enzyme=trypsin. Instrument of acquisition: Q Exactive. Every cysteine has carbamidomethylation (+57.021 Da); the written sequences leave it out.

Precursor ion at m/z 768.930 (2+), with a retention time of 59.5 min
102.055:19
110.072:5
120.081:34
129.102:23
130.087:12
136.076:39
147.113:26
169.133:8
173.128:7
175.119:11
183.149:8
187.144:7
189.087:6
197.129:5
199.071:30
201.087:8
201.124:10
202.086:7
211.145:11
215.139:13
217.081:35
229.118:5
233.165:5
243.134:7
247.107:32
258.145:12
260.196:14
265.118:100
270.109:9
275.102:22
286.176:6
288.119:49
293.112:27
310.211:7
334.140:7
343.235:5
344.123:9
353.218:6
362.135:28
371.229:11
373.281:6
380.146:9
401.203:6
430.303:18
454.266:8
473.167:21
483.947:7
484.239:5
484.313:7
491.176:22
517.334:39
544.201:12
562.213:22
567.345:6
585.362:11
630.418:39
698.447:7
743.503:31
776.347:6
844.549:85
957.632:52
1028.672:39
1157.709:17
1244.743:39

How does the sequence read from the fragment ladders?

The precursor has m/z 768.930 and charge 2+, which gives a neutral mass of 1535.845 Da.

For the y series, read from the C-terminus and start from water plus a proton (19.018):
y1 147.113: +128.095 = K
y2 260.196: +113.083 = L/I
y3 373.281: +113.085 = L/I
y4 430.303: +57.022 = G
y5 517.334: +87.031 = S
y6 630.418: +113.084 = L/I
y7 743.503: +113.085 = L/I
y8 844.549: +101.046 = T
y9 957.632: +113.083 = L/I
y10 1028.672: +71.040 = A
y11 1157.709: +129.037 = E
y12 1244.743: +87.034 = S
Gap from the last y ion to MH+: 292.11 = perhaps E + Y (order unknown)

Reading from the N-terminal end, the b series starts at a proton (1.007):
b2 293.112: +292.105 = perhaps E + Y (order unknown)
b3 380.146: +87.034 = S

Combined: [292.105 Da]SEALTLLSGLLK. These steps give only the mass of each gap. L stands for leucine or isoleucine, which have the same mass.

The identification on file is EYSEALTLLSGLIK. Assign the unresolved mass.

292.105 Da is EY, whose residues add up to 292.106.
Total: 1535.845 Da calculated, 1535.845 Da from the precursor.

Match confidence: 99%
Annotated peaks: 102.055 a(1); 129.102 y(1)-H2O; 130.087 y(1)-NH3; 136.076 immonium Y; 147.113 y(1); 173.128 int. LS-CO; 187.144 int. LT-CO; 189.087 int. SE-CO; 197.129 int. LT-H2O; 199.071 int. SE-H2O; 201.087 int. EA; 201.124 int. LS; 215.139 int. LT; 217.081 int. SE; 258.145 int. LSG; 260.196 y(2); 265.118 a(2); 270.109 int. SEA-H2O; 275.102 b(2)-H2O; 286.176 int. ALT; 288.119 int. SEA; 293.112 b(2); 362.135 b(3)-H2O; 371.229 int. LLSG; 373.281 y(3); 380.146 b(3); 401.203 int. SEAL; 430.303 y(4); 491.176 b(4)-H2O; 517.334 y(5); 562.213 b(5)-H2O; 630.418 y(6); 743.503 y(7); 776.347 b(7)-H2O; 844.549 y(8); 957.632 y(9); 1028.672 y(10); 1157.709 y(11); 1244.743 y(12)